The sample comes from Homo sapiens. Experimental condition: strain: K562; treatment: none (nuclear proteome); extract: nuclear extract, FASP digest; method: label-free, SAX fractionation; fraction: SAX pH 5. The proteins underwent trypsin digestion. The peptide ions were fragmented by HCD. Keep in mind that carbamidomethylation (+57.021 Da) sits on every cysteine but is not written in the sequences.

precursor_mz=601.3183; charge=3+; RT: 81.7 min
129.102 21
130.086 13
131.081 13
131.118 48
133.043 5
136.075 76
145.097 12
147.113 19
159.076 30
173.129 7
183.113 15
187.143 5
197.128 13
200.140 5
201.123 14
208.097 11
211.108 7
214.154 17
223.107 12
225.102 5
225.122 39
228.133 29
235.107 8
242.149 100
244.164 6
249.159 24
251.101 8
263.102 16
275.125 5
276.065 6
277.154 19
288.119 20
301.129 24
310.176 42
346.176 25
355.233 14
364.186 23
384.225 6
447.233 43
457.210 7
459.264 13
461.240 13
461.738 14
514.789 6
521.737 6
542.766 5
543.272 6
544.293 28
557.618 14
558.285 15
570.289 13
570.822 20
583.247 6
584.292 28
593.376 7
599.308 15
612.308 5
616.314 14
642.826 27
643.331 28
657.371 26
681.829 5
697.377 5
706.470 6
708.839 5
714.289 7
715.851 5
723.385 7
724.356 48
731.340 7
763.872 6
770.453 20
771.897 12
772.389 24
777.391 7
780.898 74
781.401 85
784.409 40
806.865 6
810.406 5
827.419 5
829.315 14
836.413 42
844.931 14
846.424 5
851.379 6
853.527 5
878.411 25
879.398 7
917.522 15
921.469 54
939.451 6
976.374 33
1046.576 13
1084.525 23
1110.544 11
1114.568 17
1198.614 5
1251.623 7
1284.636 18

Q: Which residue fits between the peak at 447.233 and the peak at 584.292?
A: It works out to 137.059, which fits histidine (H) (residue mass 137.059).

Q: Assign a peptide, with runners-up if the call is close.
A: IQLYSLYHSLHHYK (99%)

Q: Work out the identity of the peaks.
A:
  147.113 y1
  310.176 y2
  447.233 y3
  584.292 y4
  697.377 y5
  784.409 y6
  921.469 y7
  461.240 y7++
  1084.525 y8
  542.766 y8++
  599.308 y9++
  1284.636 y10
  642.826 y10++
  724.356 y11++
  780.898 y12++
  844.931 y13++
  242.149 b2
  355.233 b3
  129.102 y1-H2O
  130.086 y1-NH3
  715.851 y11-NH3++
  771.897 y12-H2O++
  772.389 y12-NH3++
  836.413 y13-NH3++
  225.122 b2-NH3
  214.154 a2
  173.129 int(SL-CO)
  183.113 int(SL-H2O)
  201.123 int(SL)
  223.107 int(YS-CO)
  249.159 int(LY-CO)
  251.101 int(YS)
  275.125 int(HH)
  277.154 int(LY)
  301.129 int(YH)
  346.176 int(LYS-H2O)
  364.186 int(LYS)
  136.075 imm(Y)
  461.738 y7++ M+1
  543.272 y8++ M+1
  643.331 y10++ M+1
  781.401 y12++ M+1

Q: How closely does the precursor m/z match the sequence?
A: Calculated m/z: 601.3177; error: +1.1 ppm.

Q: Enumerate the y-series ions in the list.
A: y1, y2, y3, y4, y5, y6, y7, y8, y9, y10, y11, y12 and y13.

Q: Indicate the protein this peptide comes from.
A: Glutamine and serine-rich protein 1 (QSER1, Q2KHR3), residues 1666 to 1679.

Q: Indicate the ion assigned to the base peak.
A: That's b2 at m/z 242.149, in other words the first 2 residues (IQ), charge 1+.